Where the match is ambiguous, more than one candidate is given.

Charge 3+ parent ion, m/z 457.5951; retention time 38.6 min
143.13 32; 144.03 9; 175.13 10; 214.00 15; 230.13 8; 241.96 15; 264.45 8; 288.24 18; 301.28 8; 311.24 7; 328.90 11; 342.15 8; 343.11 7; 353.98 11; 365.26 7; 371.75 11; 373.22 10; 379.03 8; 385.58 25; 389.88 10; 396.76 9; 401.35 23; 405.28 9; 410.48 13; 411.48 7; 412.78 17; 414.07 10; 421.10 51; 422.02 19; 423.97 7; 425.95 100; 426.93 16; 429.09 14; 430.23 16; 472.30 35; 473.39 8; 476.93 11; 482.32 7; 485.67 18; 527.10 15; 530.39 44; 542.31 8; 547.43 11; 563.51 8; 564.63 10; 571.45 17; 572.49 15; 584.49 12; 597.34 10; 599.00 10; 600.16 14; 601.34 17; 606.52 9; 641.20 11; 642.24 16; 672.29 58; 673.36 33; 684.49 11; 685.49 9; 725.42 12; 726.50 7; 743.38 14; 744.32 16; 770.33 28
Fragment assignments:
175.13 y1 +R
288.24 y2 +L
401.35 y3 +L
530.39 y4 +E
601.34 y5 +A
301.28 y5++
472.30 y8++ +VNE
264.45 b4++
770.33 b6 +NE
421.10 b7++ +A
485.67 b8++ +E
542.31 b9++ +L
599.00 b10++ +L
First choice: [Carbamidomethyl]-KLEVNEAELLR
Conf.: 60%
Lower-ranked matches: KLE[Carbamidomethyl]VNEAELLR (confidence 25%); K[Carbamidomethyl]LEVNEAELLR (confidence 5%)
Protein: Caveolae-associated protein 1 (Cavin1, O54724)
Location: 139-149
Organism: Mus musculus
Measured neutral mass: 1369.763 Da

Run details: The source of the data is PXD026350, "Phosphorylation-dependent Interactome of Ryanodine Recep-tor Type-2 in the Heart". Sample from Mus musculus. Proteins were cut into peptides with trypsin. The spectra come from LTQ Orbitrap Discovery, and fragmentation was by CID. Fragments were measured at unit resolution, so match them within 0.5 m/z.